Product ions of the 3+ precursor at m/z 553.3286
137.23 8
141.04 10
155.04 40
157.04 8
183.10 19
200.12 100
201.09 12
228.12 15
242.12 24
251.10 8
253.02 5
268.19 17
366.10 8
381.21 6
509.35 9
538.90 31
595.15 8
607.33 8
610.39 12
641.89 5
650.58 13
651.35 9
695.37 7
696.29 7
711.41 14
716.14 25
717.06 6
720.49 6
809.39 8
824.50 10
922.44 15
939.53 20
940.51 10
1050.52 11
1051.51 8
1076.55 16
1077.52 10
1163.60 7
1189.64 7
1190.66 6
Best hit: NILQLHDLTTGALLK[+8.0142] (prob. 0.99)
Chemical formula: C68[13C]6H128N18[15N]2O22; Calculated monoisotopic mass: 1656.9654 Da; Cleavages seen: 11 of 14; Residues the ladder does not order: N1-I2, L3-Q4, G11-A12
Fragment ions:
a2+	200.12
y1+	155.04
y10++	538.90
y13++	716.14
y9+	939.53
y2+	268.19
y10+	1076.55
b2+	228.12
y7+	711.41
y12-H2O++	650.58
y6+	610.39
y9+ iso1	940.51
y8+	824.50
y10+ iso1	1077.52
y5+	509.35
y1-H2O+	137.23
y2-NH3+	251.10
y11+	1189.64
y11+ iso1	1190.66
y3+	381.21

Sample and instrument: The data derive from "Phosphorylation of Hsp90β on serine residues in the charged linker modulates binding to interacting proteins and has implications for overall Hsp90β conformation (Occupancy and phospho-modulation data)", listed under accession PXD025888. Species of origin: Homo sapiens. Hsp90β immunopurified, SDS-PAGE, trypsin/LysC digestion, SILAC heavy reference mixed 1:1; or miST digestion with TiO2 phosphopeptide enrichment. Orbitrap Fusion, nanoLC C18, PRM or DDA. Mass spectrometer: Orbitrap Fusion. MS2 resolution: low (0.5 m/z tolerance).